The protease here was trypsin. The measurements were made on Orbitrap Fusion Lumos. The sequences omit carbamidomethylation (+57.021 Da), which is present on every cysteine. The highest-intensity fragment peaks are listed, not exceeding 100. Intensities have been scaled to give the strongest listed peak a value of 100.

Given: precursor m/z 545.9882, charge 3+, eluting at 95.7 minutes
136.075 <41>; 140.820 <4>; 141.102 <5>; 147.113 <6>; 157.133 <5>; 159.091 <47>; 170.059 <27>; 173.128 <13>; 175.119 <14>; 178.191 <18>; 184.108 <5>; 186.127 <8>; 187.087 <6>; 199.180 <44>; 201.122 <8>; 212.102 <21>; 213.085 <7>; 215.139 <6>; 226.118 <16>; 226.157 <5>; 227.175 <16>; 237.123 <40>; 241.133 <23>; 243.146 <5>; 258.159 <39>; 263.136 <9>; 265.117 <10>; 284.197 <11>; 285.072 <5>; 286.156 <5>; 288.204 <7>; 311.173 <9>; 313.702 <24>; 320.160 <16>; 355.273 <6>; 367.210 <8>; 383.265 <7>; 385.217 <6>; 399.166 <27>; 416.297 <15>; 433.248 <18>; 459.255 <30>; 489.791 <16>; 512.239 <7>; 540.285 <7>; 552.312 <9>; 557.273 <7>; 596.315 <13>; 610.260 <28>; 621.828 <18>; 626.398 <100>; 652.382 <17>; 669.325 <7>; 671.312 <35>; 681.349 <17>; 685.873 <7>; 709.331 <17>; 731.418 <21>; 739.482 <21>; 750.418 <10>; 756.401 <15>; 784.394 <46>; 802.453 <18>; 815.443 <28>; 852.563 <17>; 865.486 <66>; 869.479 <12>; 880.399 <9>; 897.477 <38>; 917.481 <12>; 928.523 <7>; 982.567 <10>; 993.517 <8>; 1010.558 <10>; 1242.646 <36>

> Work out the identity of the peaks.
175.12: y1 +R, 288.20: y2 +I, 626.40: y5 +PQL, 313.70: y5²⁺, 739.48: y6 +I, 852.56: y7 +L, 557.27: b5, 671.31: b6 +N, 784.39: b7 +I, 897.48: b8 +L, 1010.56: b9 +I, 731.42: b13²⁺, 756.40: a7, 869.48: a8, 982.57: a9

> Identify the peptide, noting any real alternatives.
1) SRPTDNILIPQLIR (prob. 99%)

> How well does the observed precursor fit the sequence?
theoretical_mz=545.9895; error=-2.5 ppm.

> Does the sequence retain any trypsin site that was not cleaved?
There are none.

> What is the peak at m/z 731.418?
m/z 731.418 is assigned as b13²⁺, that is, the first 13 residues (SRPTDNILIPQLI), charge 2+.

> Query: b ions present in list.
b5, b6, b7, b8, b9 and b13.